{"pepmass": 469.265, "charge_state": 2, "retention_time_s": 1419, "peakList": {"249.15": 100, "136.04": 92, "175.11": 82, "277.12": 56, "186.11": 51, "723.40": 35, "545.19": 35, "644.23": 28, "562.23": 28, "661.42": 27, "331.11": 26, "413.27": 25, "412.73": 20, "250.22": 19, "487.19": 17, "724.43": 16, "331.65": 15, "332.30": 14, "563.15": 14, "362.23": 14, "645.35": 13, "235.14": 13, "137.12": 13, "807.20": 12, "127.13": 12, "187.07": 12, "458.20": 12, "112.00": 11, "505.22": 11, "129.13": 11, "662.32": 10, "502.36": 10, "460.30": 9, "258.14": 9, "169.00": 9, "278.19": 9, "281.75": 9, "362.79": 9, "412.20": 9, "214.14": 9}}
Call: LYVSSGRR (prob. 0.99)
Modified residues: none; Bonds covered: 5 of 7; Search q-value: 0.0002; Protein's organism: Mus musculus; Measured neutral mass: 936.515 Da
Peak identities:
- a2, 249.15
- Y immonium, 136.04
- y1, 175.11
- b2, 277.12
- y5, 562.23
- y6, 661.42
- y2, 331.11
- y7(2+), 412.73
- y5+i, 563.15
- y4-NH3, 458.20
- y6+i, 662.32
- prec-H2O(2+), 460.30
- y5(2+), 281.75

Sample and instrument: Sample organism: Mus musculus. The digestion used trypsin. Fragments were measured at unit resolution, so match them within 0.5 m/z.